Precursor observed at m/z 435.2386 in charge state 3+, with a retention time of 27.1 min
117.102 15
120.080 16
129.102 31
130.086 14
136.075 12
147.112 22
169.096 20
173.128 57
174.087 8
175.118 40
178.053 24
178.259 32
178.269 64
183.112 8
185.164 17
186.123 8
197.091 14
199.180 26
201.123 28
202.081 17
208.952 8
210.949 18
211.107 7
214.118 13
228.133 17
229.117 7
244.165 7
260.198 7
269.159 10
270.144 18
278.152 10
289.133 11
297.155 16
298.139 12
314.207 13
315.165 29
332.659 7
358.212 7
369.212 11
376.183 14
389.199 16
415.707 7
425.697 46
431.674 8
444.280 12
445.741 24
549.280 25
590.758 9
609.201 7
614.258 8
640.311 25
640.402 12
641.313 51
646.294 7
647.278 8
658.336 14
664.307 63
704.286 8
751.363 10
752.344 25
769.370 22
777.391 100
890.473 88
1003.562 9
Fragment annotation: 129.10: y1-H2O, 130.09: y1-NH3, 147.11: y1, 186.12: a2, 197.09: b2-NH3, 214.12: b2, 297.16: internal-NSI-H2O, 314.21: internal-SII, 315.17: internal-NSI, 332.66: y5++, 389.20: y6++, 445.74: y7++, 549.28: y4, 640.40: b6, 646.29: y5-H2O, 647.28: y5-NH3, 664.31: y5, 777.39: y6, 890.47: y7, 1003.56: y8
Leading candidate: VNSIIIDNC(+57.02)KK - 99%
Mods: carbamidomethylation on C9; Precursor mass error: -2.0 ppm; Cleavages seen: 7 of 10; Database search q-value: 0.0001; From protein: Adenylyl cyclase-associated protein (CAP2, A0A096NL41); Location: 370-380; Precursor neutral mass: 1302.694 Da; Residues the ladder does not order: V1-N2, N8-K10

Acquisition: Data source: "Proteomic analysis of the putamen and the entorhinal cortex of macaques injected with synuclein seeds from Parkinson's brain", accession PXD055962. Conditions of this sample: organism: Papio (baboon). The peptides result from digestion with trypsin. These are HCD spectra acquired on Orbitrap Fusion Lumos.